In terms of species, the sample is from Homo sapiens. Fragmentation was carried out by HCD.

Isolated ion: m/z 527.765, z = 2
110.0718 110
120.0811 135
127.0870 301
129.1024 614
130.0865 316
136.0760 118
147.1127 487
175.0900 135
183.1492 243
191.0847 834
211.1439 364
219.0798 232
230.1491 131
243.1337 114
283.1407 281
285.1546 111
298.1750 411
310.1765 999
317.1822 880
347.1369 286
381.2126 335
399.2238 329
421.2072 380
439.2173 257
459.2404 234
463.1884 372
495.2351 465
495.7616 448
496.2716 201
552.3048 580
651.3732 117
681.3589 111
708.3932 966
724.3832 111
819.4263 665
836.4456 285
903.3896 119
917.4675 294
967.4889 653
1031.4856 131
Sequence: M[Oxidation]AQGVIEYK
Certainty: 50%
Alternative assignments: M[Oxidation]AQGVLEYK (confidence 50%)
The sequence fits with Ile and with Leu.
Observed mass: 1053.515 Da
Fragment assignments for the leading candidate:
110.0718 110 ?
120.0811 135 ?
127.0870 301 ?
129.1024 614 y1-H2O
130.0865 316 y1-NH3
136.0760 118 imm. Y
147.1127 487 y1
175.0900 135 ?
183.1492 243 ?
191.0847 834 a2
211.1439 364 ?
219.0798 232 b2
230.1491 131 ?
243.1337 114 internal IE
283.1407 281 b3-CH4SO
285.1546 111 internal QGV
298.1750 411 ?
310.1765 999 y2
317.1822 880 y5-H2O^2
347.1369 286 b3
381.2126 335 ?
399.2238 329 internal GVIE
421.2072 380 y3-H2O
439.2173 257 y3
459.2404 234 ?
463.1884 372 ?
495.2351 465 ?
495.7616 448 ?
496.2716 201 ?
552.3048 580 y4
651.3732 117 y5
681.3589 111 b7-CH4SO
708.3932 966 y6
724.3832 111 ?
819.4263 665 y7-NH3
836.4456 285 y7
903.3896 119 ?
917.4675 294 ?
967.4889 653 ?
1031.4856 131 ?